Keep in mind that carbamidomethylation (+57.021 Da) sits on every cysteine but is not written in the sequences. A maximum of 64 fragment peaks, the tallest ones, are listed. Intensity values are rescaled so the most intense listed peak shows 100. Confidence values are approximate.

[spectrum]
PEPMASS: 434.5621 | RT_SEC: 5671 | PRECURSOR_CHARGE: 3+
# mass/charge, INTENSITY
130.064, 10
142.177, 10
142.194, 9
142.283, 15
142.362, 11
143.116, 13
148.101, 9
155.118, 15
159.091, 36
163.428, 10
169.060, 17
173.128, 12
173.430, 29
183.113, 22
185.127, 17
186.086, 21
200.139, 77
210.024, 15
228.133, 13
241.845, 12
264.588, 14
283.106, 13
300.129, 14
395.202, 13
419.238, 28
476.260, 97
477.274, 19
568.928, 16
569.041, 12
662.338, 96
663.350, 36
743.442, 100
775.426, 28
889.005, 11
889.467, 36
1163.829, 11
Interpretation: NLGQNLWGPHR[+10.0083]
How sure: confident
Also possible: -
Chemical formula: C51[13C]6H86N16[15N]4O15
Precursor error: -1.5 ppm
Intensity explained: 52%
Bonds covered: 7 of 10
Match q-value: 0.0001
From protein: Protein RCC2 (RCC2, Q9P258)
Location: 131-141
Taxon: Homo sapiens
Marked peaks:
159.091,imm(W)
185.127,y_1+
186.086,int(GQ)
200.139,a_2+
228.133,b_2+
300.129,int(GQN)
395.202,b_4-H2O+
419.238,y_3+
476.260,y_4+
662.338,y_5+
775.426,y_6+
889.467,y_7+

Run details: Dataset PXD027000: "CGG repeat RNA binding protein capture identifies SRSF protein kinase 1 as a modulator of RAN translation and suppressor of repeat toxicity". Sample: Homo sapiens. Conditions of this sample: strain: HEK293T; material: cells; extract: FLAG pull-down of PP7-tagged RNA. Enzymatic digestion was performed using trypsin. Instrument and fragmentation method: Orbitrap Fusion, HCD.